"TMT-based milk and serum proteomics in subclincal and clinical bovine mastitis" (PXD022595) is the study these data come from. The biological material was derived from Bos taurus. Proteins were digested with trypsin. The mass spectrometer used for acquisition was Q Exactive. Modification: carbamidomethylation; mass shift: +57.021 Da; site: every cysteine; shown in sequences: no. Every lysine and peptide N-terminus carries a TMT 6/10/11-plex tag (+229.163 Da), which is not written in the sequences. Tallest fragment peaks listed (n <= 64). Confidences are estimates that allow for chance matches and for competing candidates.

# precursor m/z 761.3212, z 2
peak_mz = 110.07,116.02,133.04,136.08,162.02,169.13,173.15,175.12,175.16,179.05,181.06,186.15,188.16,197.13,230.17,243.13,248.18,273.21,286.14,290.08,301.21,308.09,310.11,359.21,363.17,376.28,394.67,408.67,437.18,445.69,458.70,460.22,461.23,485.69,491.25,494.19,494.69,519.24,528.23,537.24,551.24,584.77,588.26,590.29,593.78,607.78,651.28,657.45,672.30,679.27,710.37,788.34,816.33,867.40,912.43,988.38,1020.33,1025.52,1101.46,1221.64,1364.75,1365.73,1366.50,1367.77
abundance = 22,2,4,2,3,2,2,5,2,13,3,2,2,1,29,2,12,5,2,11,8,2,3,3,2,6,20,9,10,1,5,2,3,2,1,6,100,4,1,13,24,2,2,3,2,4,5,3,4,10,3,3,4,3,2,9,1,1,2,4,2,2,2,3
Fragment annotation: immonium H at 110.07, immonium C(cam) at 133.04, y1 at 179.05, intact tag at 230.17, int(LE) at 243.13, int(GDL) at 286.14, y2-H2O at 290.08, y2 at 308.09, int(HGD) at 310.11, b1 at 359.21, b5++ at 437.18, b6-H2O++ at 485.69, a2 at 491.25, b6++ at 494.69, b2 at 519.24, b7++ at 551.24, b8++ at 607.78, a3 at 651.28, b9++ at 672.30, b3 at 679.27, a4 at 788.34, b4 at 816.33, b6 at 988.38, b7 at 1101.46
Leading candidate: ECCHGDLLEC (secure)
Mods: only the fixed ones
Monoisotopic mass: 1520.6261 Da
Mass error: +1.2 ppm
Bonds covered: 9 of 9
Observed mass: 1520.628 Da